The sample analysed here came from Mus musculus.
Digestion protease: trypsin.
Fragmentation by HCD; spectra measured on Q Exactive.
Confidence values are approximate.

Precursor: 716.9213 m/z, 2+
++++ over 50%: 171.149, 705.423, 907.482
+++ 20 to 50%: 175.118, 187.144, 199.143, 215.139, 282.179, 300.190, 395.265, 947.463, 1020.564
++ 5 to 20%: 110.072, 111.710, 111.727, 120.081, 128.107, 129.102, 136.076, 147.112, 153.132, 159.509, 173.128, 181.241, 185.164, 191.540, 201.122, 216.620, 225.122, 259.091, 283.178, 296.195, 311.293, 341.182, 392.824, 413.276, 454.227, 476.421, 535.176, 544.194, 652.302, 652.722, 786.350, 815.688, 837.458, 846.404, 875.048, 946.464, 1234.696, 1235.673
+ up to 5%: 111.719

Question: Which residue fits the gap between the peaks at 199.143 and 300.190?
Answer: The spacing comes out at 101.047. That corresponds to threonine (T), residue mass 101.048.

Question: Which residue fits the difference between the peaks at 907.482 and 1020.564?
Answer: The two peaks differ by 113.082; this matches leucine or isoleucine (L/I), residue mass 113.084.

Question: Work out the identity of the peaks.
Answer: y1 153.132; a2 171.149; int(VT-CO) 173.128; int(TL-CO) 187.144; b2 199.143; int(VT) 201.122; int(TL) 215.139; b3-H2O 282.179; b3 300.190; b4-H2O 395.265; b4 413.276; int(PENI) 454.227; y6 705.423; y8 907.482; y9 1020.564; y11 1234.696

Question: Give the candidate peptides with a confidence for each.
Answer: VVTLLSDPENIVK[Label:13C(6)]
Match probability: 0.99